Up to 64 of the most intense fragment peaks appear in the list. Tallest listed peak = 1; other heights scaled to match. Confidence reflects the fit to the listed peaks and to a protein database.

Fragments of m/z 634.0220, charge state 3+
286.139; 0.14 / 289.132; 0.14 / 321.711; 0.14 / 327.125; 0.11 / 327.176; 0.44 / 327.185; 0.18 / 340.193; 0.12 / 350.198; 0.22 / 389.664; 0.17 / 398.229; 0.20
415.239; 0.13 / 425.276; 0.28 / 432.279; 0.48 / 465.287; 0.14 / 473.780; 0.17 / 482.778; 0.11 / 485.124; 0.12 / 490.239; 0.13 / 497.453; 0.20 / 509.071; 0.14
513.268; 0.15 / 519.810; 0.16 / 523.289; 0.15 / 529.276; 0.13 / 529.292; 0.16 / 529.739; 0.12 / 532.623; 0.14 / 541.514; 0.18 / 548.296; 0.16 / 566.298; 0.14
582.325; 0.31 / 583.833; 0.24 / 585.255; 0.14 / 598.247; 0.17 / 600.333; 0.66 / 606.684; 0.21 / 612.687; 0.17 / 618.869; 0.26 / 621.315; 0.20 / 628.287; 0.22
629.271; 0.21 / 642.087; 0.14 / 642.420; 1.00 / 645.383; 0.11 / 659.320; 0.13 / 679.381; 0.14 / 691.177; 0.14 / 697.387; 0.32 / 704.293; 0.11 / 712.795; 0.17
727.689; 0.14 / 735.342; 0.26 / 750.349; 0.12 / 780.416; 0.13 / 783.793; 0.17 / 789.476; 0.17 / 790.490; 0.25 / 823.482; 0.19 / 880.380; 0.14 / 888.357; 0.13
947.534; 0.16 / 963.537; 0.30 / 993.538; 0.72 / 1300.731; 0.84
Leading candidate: AKLEGTPPLGM[+15.9949]FPLTLAK
Match confidence: strong
PTMs: oxidation on M11; Chemical formula: C88H146N20O24S; Monoisotopic mass: 1899.0540 Da; Precursor error: -5.1 ppm; Cleavages seen: 7 of 17; Neutral mass: 1899.044 Da; Order not shown by the fragments: A1-T6, P8-L9, P13-L14, T15-K18
Labelled peaks: 321.711 is y6++ | 340.193 is b7-H2O++ | 425.276 is internal PLTL | 432.279 is y4 | 482.778 is b10++ | 582.325 is b6-H2O | 600.333 is b6 | 612.687 is prec-CH4SO+++ | 621.315 is b12-NH3++ | 642.420 is y6 | 659.320 is internal PPLGM[+15.9949]F | 679.381 is b7-H2O | 697.387 is b7 | 789.476 is y7 | 993.538 is y9 | 1300.731 is y12

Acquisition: Enzymatic digestion was performed using trypsin. The peptides were measured on timsTOF Pro.